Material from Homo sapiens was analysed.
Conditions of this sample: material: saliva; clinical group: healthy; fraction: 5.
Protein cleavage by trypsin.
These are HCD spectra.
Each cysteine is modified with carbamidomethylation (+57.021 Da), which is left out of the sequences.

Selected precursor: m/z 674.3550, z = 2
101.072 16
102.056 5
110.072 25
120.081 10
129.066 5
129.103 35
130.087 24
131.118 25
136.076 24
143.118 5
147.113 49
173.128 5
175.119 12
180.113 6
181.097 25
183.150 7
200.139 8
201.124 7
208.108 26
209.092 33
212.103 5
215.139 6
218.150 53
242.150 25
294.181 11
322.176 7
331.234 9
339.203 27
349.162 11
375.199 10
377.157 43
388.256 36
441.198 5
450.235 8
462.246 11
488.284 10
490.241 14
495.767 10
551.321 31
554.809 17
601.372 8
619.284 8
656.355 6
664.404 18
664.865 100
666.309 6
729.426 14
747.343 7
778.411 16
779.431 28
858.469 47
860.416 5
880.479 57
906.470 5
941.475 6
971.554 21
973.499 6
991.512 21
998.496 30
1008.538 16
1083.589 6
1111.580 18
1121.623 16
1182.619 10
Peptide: QPLQTDIYGLAK isolated at M+1
How sure: fairly confident
Not ruled out: nothing close
Modified residues: none
Calculated mass: 1345.7242 Da
Share of listed intensity explained: 65%
Bond coverage: 10 of 11
Neutral mass: 1346.695 Da (M+1 peak)
Marked peaks: {"101.072": "a1", "129.103": "y1-H2O", "130.087": "y1-NH3", "136.076": "imm Y", "147.113": "y1", "200.139": "y2-H2O", "201.124": "y2-NH3", "208.108": "b2-H2O", "209.092": "b2-NH3", "218.150": "y2", "242.150": "int LQ", "322.176": "b3-NH3", "331.234": "y3", "339.203": "b3", "388.256": "y4", "450.235": "b4-NH3", "495.767": "y9-H2O++", "551.321": "y5", "664.404": "y6", "664.865": "p-H2O++", "666.309": "b6-NH3", "778.411": "b7-H2O", "779.431": "y7", "880.479": "y8", "941.475": "b8-H2O", "991.512": "y9-NH3", "998.496": "b9-H2O", "1008.538": "y9", "1111.580": "b10-H2O", "1121.623": "y10", "1182.619": "b11-H2O"}